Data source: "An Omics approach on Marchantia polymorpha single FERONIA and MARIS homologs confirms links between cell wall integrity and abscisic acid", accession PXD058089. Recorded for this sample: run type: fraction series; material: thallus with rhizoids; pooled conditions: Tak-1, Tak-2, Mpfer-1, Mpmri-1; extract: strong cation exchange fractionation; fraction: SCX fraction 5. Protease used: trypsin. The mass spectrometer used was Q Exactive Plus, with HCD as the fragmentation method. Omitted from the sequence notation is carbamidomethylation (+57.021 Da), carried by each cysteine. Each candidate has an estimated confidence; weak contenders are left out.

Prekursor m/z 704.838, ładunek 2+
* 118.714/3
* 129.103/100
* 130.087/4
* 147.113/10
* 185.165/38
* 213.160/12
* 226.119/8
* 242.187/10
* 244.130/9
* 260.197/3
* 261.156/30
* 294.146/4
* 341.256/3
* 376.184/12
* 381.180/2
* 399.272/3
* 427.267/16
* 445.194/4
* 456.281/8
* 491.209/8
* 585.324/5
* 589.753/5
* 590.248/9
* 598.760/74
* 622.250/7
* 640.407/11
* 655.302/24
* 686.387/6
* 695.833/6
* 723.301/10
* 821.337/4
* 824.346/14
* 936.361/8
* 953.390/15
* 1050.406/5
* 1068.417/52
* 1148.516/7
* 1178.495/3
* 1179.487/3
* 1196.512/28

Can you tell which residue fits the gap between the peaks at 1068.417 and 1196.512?
It works out to 128.095, which fits lysine (K) (residue mass 128.095).

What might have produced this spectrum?
1. VLKDETTMDDNK: secure

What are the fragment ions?
y_1-18 (129.10), y_1-17 (130.09), y_1 (147.11), a_2 (185.17), b_2 (213.16), int LK (242.19), y_2-17 (244.13), y_2 (261.16), b_3 (341.26), y_3 (376.18), b_4 (456.28), y_4 (491.21), b_5 (585.32), y_10-18^2 (589.75), y_10-17^2 (590.25), y_10^2 (598.76), y_5 (622.25), y_11^2 (655.30), p-18^2 (695.83), y_6 (723.30), y_7 (824.35), y_8-17 (936.36), y_8 (953.39), y_9-18 (1050.41), y_9 (1068.42), b_10 (1148.52), y_10-18 (1178.50), y_10-17 (1179.49), y_10 (1196.51)

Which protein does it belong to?
Ubiquitin receptor RAD23 (AXG93_4689s1330, A0A176WN26), residues 105 to 116 (not unique: other genes encoding it, 1).

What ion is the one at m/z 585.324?
m/z 585.324 = b_5; the first 5 residues (VLKDE), charge 1+.

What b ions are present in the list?
b2, b3, b4, b5 and b10.